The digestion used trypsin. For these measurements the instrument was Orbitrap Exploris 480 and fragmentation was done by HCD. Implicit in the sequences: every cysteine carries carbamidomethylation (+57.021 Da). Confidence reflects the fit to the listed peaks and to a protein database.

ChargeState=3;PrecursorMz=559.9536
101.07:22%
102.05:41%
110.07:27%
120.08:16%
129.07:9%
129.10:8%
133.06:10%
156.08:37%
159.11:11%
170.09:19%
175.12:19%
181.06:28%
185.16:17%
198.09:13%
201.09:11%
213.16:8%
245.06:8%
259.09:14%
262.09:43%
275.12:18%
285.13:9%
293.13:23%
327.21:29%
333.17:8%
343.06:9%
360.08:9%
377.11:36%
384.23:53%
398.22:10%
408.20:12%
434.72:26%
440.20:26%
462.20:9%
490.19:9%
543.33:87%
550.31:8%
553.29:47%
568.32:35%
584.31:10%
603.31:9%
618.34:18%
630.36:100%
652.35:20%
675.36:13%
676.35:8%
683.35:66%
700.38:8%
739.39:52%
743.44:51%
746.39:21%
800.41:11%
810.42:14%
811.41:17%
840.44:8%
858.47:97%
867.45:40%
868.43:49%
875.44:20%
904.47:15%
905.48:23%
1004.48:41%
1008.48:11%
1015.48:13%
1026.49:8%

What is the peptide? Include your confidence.
RAVGPSDQGASVLFHH [99%]

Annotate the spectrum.
101.07 [Q immonium], 110.07 [H immonium], 120.08 [F immonium], 156.08 [y1], 275.12 [y2-H2O], 293.13 [y2], 327.21 [b3], 333.17 [b7-H2O 2+], 384.23 [b4], 398.22 [LFH internal], 434.72 [b9 2+], 440.20 [y3], 550.31 [b6-H2O], 553.29 [y4], 568.32 [b6], 652.35 [y5], 683.35 [b7], 739.39 [y6], 810.42 [y7], 811.41 [b8], 867.45 [y8], 868.43 [b9], 1008.48 [b11-H2O], 1026.49 [b11]
Another precursor seems to contribute: NM[+15.9949]DLSPTGIR, 2+, precursor 560.28. Ions: 175.12 [y1], 262.09 [b2], 377.11 [b3], 543.33 [y5], 630.36 [y6], 743.44 [y7], 858.47 [y8]